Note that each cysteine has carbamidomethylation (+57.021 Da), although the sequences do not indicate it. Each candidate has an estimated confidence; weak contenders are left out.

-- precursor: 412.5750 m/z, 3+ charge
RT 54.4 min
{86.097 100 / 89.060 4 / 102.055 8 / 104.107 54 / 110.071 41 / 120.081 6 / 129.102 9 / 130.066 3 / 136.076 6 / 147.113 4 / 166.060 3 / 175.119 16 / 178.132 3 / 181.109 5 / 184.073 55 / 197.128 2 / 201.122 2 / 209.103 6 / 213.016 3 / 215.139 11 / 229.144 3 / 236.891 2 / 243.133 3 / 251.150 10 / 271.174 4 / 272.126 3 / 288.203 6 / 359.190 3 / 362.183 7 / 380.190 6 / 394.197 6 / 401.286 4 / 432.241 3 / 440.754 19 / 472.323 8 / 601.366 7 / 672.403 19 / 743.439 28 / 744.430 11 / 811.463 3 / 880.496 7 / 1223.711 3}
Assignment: IELHAAEALLR (high)
Mods: none
Theoretical neutral mass: 1234.7034 Da
Share of listed intensity explained: 63%
Peak labels: 86.097 L/I immonium | 102.055 E immonium | 110.071 H immonium | 175.119 y1 | 181.109 int. HA-28 | 209.103 int. HA | 215.139 a2 | 243.133 b2 | 251.150 int. LH | 271.174 y2-17 | 272.126 int. AAE | 288.203 y2 | 362.183 int. ELH-18 | 380.190 int. ELH | 401.286 y3 | 432.241 y8-17^2+ | 440.754 y8^2+ | 472.323 y4 | 601.366 y5 | 672.403 y6 | 743.439 y7 | 880.496 y8

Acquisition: Digested with trypsin. The measurements used Q Exactive as the mass spectrometer and HCD for fragmentation.